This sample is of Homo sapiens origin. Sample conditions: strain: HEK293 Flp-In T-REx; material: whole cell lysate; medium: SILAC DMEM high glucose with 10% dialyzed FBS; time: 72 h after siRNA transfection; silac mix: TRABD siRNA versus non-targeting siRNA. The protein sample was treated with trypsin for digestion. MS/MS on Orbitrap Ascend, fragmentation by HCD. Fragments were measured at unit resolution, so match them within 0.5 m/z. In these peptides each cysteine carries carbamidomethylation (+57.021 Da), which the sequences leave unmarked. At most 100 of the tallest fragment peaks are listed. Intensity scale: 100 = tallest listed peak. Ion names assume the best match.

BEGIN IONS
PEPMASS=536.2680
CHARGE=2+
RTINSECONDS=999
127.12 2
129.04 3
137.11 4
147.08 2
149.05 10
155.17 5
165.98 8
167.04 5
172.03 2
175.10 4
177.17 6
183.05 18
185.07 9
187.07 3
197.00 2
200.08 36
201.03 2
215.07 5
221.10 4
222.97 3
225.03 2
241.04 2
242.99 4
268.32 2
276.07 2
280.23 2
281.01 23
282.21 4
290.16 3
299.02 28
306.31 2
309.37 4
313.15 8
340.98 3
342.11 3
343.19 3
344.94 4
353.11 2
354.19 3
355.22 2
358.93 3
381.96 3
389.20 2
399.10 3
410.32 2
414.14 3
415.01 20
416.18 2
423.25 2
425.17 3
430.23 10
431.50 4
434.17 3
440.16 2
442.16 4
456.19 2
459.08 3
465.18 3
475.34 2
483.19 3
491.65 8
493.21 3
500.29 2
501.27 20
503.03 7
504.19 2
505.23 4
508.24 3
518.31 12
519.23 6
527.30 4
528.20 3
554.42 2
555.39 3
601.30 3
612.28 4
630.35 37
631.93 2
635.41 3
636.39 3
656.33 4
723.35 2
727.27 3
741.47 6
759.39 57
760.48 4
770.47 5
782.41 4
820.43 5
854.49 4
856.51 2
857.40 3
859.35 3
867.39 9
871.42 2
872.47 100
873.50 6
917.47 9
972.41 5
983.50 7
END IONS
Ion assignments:
m/z 185.07: y1
m/z 343.19: y3
m/z 430.23: y4
m/z 501.27: y5
m/z 630.35: y6
m/z 759.39: y7
m/z 872.47: y8
m/z 200.08: b2
m/z 313.15: b3
m/z 442.16: b4
m/z 612.28: y6-H2O
m/z 983.50: y9-NH3
m/z 491.65: y9-H2O++
m/z 183.05: b2-NH3
m/z 425.17: b4-NH3
m/z 760.48: y7 M+1
m/z 873.50: y8 M+1
Interpretation: AQLEEASSAR(+10.01), almost certain
Theoretical neutral mass: 1070.5232 Da
Intensity explained: 48%
Cleavages seen: 7 of 9
Protein: Alpha-internexin (INA, Q16352)
Organism: Homo sapiens
Precursor neutral mass: 1070.521 Da
Order not fixed by the main ion series: A1-Q2, S8-A9